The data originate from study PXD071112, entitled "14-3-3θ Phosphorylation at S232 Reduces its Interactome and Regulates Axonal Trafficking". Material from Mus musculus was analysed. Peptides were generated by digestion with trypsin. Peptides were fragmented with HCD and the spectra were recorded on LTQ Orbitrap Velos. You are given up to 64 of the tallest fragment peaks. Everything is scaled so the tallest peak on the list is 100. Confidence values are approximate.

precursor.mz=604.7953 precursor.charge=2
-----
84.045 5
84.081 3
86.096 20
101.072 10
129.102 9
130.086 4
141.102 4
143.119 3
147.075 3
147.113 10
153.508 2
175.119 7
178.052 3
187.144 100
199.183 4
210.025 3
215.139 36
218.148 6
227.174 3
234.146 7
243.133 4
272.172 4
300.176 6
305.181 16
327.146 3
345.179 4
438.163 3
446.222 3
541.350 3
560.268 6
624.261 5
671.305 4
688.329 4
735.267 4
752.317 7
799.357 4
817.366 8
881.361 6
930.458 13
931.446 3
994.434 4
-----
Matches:
* TLLEQNM[Oxidation]ESK (0.99)
Theoretical neutral mass: 1207.5755 Da
Explained intensity: 71%
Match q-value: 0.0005
Fragment matches:
- 84.045: E-H2O immonium
- 84.081: K-NH3 immonium
- 86.096: L/I immonium
- 101.072: Q immonium
- 129.102: y1-H2O
- 130.086: y1-NH3
- 147.113: y1
- 187.144: a2
- 215.139: b2
- 227.174: int LL
- 234.146: y2
- 243.133: int LE
- 345.179: y3-H2O
- 446.222: y4-CH4SO
- 560.268: y5-CH4SO
- 624.261: y5
- 752.317: y6
- 817.366: y7-CH4SO
- 881.361: y7
- 994.434: y8